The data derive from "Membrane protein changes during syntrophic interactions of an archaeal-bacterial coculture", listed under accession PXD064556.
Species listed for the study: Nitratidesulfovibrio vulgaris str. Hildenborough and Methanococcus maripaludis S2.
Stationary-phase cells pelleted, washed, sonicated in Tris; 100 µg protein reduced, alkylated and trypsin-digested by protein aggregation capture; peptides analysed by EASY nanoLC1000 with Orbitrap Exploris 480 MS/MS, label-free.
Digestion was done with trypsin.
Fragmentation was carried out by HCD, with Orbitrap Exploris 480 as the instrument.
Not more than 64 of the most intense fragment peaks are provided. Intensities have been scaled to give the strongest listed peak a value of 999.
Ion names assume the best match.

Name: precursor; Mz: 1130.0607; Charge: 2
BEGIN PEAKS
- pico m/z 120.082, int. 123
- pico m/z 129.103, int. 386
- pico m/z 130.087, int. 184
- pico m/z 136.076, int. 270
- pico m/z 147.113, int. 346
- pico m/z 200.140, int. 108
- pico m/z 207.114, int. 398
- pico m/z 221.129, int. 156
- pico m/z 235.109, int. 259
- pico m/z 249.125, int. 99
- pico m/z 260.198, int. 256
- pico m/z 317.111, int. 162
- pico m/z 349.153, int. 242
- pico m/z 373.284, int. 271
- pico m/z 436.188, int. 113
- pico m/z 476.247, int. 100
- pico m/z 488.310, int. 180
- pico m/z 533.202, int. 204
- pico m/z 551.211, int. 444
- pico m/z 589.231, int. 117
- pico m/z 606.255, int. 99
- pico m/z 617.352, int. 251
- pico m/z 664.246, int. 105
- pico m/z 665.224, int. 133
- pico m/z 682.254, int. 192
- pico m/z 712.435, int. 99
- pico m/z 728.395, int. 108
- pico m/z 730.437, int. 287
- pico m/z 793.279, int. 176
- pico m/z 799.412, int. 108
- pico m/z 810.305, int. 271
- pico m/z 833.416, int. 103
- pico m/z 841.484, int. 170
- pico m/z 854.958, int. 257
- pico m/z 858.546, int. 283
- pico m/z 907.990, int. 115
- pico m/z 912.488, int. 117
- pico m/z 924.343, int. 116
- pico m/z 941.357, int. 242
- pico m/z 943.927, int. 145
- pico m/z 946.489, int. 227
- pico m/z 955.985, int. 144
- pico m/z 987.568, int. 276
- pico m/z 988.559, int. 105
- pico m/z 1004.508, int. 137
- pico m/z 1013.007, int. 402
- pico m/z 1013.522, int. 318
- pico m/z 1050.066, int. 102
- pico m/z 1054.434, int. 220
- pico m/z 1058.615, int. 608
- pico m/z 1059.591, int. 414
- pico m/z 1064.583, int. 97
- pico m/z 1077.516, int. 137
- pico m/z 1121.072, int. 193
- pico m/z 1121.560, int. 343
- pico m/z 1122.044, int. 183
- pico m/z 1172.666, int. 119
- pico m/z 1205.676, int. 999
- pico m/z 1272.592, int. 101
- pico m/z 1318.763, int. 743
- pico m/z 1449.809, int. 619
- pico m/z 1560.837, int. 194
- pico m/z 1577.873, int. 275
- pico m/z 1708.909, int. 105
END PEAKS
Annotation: y1 147.113, y2 260.198, y3 373.284, y4 488.310, y5 617.352, y6 730.437, y7 858.546, y8 987.568, y9 1058.615, y10 1205.676, y11 1318.763, y12 1449.809, y13 1577.873, y14 1708.909, y14^2 854.958, y16^2 955.985, y17^2 1013.007, b2 235.109, b3 349.153, b4 436.188, b5 551.211, b6 682.254, b7 810.305, b8 941.357, b9 1054.434, b16^2 943.927, y1-18 129.103, y1-17 130.087, y6-18 712.435, y13-17 1560.837, y17-17^2 1004.508, b5-18 533.202, b6-18 664.246, b6-17 665.224, b7-17 793.279, a2 207.114, precursor-18^2 1121.072, precursor-17^2 1121.560, internal-NSD 317.111, F immonium 120.082, Y immonium 136.076
Proposed sequence: AYNSDMQMLFAEKIEDLIK
Estimated confidence: 99%
Modified residues: none
Mass error: +4.7 ppm
Bond coverage: 17 of 18
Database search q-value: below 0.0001
Protein: DNA repair and recombination protein RadA (radA, P0CW59)
Protein positions: 182-200
Protein's organism: Methanococcus maripaludis
Neutral mass: 2258.107 Da
Order not shown by the fragments: A1-Y2